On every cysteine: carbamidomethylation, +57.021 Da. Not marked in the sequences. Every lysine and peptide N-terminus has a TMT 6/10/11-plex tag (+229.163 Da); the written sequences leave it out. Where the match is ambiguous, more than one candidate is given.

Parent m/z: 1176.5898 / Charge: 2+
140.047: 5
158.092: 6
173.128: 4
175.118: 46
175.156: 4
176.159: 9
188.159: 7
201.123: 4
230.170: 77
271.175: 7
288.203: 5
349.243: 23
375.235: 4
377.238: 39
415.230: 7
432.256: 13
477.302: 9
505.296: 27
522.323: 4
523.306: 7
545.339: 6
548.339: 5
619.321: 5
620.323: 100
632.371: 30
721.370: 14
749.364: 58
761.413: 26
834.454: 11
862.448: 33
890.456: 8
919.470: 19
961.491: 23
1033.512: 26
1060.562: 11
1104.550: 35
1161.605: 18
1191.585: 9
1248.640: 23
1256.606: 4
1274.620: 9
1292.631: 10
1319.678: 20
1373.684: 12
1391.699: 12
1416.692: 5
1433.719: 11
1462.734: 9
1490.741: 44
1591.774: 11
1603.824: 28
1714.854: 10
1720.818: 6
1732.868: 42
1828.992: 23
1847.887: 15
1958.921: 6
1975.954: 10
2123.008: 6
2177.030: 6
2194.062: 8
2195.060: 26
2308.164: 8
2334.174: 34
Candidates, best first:
* FQDELGNASTVAEESIGSIR: 90%
Mods: only the fixed ones; Calculated mass: 2351.1808 Da; Mass error: -6.7 ppm; Share of listed intensity explained: 86%; Bond coverage: 19 of 19; Source protein: Uncharacterized protein (NEMVEDRAFT_v1g206043, A7S348)
Explained peaks: 158.092 -> y1-NH3; 173.128 -> TV-CO internal; 175.118 -> y1; 201.123 -> TV internal; 230.170 -> intact tag; 271.175 -> y2-NH3; 288.203 -> y2; 349.243 -> a1; 375.235 -> y3; 377.238 -> b1; 415.230 -> y4-NH3; 432.256 -> y4; 477.302 -> a2; 505.296 -> b2; 545.339 -> y5; 620.323 -> b3; 632.371 -> y6; 721.370 -> a4; 749.364 -> b4; 761.413 -> y7; 834.454 -> a5; 862.448 -> b5; 890.456 -> y8; 919.470 -> b6; 961.491 -> y9; 1033.512 -> b7; 1060.562 -> y10; 1104.550 -> b8; 1161.605 -> y11; 1191.585 -> b9; 1248.640 -> y12; 1274.620 -> b10-H2O; 1292.631 -> b10; 1319.678 -> y13; 1373.684 -> b11-H2O; 1391.699 -> b11; 1416.692 -> y14-NH3; 1433.719 -> y14; 1462.734 -> b12; 1490.741 -> y15; 1591.774 -> b13; 1603.824 -> y16; 1714.854 -> y17-H2O; 1720.818 -> b14; 1732.868 -> y17; 1847.887 -> y18; 1958.921 -> y19-NH3; 1975.954 -> y19

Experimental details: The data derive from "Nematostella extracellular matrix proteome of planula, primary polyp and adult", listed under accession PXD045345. Sample species: Nematostella vectensis. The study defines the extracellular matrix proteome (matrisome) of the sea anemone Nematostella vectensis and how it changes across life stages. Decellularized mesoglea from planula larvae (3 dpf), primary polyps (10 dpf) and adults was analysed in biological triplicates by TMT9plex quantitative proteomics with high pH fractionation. Conditions of this sample: material: decellularized mesoglea (extracellular matrix). Enzyme: trypsin. Run on Q Exactive.